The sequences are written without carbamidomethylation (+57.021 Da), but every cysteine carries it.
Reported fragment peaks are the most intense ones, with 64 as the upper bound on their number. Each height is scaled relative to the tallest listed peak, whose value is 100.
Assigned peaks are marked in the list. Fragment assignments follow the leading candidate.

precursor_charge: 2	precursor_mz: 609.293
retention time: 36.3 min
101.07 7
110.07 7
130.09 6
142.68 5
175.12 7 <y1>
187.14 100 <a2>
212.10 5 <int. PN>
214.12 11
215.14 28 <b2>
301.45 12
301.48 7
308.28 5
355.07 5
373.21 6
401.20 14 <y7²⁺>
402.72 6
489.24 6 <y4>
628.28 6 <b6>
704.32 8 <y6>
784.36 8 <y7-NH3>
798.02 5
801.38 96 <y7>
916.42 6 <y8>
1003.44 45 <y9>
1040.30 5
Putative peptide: TLSDPNTEANR
Estimated probability: 99%
PTMs: none
Calculated monoisotopic mass: 1216.5684 Da
Backbone bonds with an ion: 7 of 10

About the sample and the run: Source organism: Sus scrofa domesticus. Digested with trypsin. Fragment spectra were generated by HCD and measured on Q Exactive HF.